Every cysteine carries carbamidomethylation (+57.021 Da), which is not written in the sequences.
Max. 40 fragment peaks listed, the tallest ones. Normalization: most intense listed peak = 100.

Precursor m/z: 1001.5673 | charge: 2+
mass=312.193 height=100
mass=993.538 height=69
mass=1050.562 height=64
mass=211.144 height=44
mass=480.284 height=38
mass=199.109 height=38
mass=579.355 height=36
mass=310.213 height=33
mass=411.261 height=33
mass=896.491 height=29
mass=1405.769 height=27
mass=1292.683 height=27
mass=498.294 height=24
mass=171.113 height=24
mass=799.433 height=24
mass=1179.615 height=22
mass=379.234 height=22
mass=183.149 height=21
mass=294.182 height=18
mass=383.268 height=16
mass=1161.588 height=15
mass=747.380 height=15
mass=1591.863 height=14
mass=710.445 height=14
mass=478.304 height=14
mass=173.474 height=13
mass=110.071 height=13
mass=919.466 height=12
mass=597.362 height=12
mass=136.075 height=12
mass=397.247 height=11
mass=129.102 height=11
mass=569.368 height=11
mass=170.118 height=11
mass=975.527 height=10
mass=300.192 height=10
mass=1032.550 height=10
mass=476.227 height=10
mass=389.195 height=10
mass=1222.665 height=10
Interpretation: TPLVSVLLEGPPHSGK[+86.0368]TAL
ID confidence: 0.90
Modified residues: hydroxyisobutyrylation on K16; Monoisotopic mass: 2001.1146 Da; Matched intensity: 85%; Cleavages seen: 10 of 18; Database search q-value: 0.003; From protein: Vesicle-fusing ATPase (Nsf, P46460); Position in protein: 534-552; Taxon: Mus musculus; Precursor neutral mass: 2001.120 Da; Peptide ends: one end was not made by the enzyme
Fragment ions:
312.193  b3
993.538  y9
1050.562  y10
211.144  internal PL
480.284  b5-H2O
199.109  b2
579.355  b6-H2O
310.213  internal PLV
411.261  b4
896.491  y8
1405.769  y13
1292.683  y12
498.294  b5
171.113  a2
799.433  y7
183.149  internal PL-CO
294.182  b3-H2O
383.268  a4
1161.588  y11-H2O
1591.863  y15
710.445  b7
110.071  Imm-H
597.362  b6
397.247  internal PLVS
569.368  a6
975.527  y9-H2O
300.192  internal LVS
1032.550  y10-H2O
476.227  internal PPHSG
389.195  internal GPPH

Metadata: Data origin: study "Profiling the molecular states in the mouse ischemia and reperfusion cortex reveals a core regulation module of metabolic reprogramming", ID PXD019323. The sample was obtained from Mus musculus. The study examines how lactate accumulating during the ischemia stage of ischemic stroke affects brain injury through protein lysine lactylation. Label-free proteome and lactylproteome profiling compared mouse ischemic cortex from sham mice, mice after 6 h ischemia, and mice after 1.5 h ischemia plus 24 h reperfusion, with three replicates per group. Digestion of the proteins employed trypsin. Instrument and fragmentation method: Q Exactive Plus, HCD.